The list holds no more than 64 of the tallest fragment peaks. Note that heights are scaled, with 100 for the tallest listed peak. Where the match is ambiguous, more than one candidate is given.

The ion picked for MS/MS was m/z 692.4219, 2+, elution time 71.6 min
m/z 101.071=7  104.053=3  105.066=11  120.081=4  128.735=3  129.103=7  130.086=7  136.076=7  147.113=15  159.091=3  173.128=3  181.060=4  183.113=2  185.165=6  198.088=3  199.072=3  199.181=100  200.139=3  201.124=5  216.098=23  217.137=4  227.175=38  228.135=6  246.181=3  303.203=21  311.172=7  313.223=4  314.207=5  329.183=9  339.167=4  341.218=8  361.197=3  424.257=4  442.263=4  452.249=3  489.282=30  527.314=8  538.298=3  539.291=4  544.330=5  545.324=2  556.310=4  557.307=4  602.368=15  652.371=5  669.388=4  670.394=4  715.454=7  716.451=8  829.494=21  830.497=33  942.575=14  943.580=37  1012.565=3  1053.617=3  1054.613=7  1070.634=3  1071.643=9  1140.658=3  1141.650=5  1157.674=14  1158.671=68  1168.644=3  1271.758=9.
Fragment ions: 101.071 Q immonium; 129.103 y1-18; 130.086 y1-17; 147.113 y1; 159.091 W immonium; 173.128 internal LS-28; 183.113 internal LS-18; 198.088 internal SQ-18; 199.181 a2; 200.139 internal LN-28; 201.124 internal LS; 216.098 internal SQ; 227.175 b2; 228.135 internal LN; 246.181 y2; 303.203 y3; 311.172 internal LSQ-18; 314.207 b3; 329.183 internal LSQ; 341.218 internal LNL; 424.257 b4-18; 442.263 b4; 489.282 y4; 527.314 y9-17^2; 602.368 y5; 652.371 b6-17; 669.388 b6; 715.454 y6; 829.494 y7; 942.575 y8; 1053.617 y9-17; 1070.634 y9; 1140.658 y10-17; 1157.674 y10
Hits: {"ILSQLNLLWGVK": "very high, 99%"}
Elemental formula: C66H110N16O16
Calculated mass: 1382.8286 Da
Precursor error: +0.5 ppm
Intensity explained: 60%
Bond coverage: 10 of 11
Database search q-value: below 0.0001
Observed mass: 1382.829 Da
Order not shown by the fragments: none

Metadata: Species sampled: Maribacter sp. MAR_2009_72. Sample conditions: strain: MAR_2009_72 (DSM 29384); material: cells; medium: HaHa_100V with 0.3 g/L casamino acids; treatment: galactose; dose: 2 g/L; time: harvest at OD600 0.25. Proteolysis: trypsin. Peptides were fragmented with HCD and the spectra were recorded on Q Exactive HF.